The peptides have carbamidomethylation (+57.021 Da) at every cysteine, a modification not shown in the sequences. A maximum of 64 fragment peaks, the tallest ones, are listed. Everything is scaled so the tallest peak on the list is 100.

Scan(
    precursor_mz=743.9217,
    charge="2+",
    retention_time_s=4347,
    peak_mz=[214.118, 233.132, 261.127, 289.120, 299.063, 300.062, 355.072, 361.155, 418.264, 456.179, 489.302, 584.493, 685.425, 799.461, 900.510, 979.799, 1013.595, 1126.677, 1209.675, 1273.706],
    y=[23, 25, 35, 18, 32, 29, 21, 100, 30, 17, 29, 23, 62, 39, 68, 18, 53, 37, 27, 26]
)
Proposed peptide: NVM[Oxidation]ILTNPVAAK[Lactyl]K (0.90)
Modifications: oxidation on M3 and lactylation on K12
Error: +4.3 ppm
Share of listed intensity explained: 74%
Protein match: Testin (TES, Q9UGI8)
Protein's organism: Homo sapiens
Neutral mass: 1485.829 Da
Peak assignments: {"418.26": "y3 +AK[Lactyl]K", "489.30": "y4 +A", "685.43": "y6 +PV", "799.46": "y7 +N", "900.51": "y8 +T", "1013.60": "y9 +L", "1126.68": "y10 +I", "1273.71": "y11 +M[Oxidation]", "214.12": "b2 +NV", "361.16": "b3 +M[Oxidation]", "233.13": "internal M[Oxidation]I-CO", "261.13": "internal M[Oxidation]I"}

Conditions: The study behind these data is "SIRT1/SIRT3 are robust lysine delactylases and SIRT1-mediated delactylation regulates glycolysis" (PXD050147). Origin (species): Homo sapiens. Experimental condition: strain: HepG2; material: cells; health: hepatoblastoma; genotype: SIRT1 knockout; extract: lysine lactylation peptide enrichment (pan anti-Kla). enzyme=trypsin. Data were collected with HCD fragmentation on Q Exactive HF.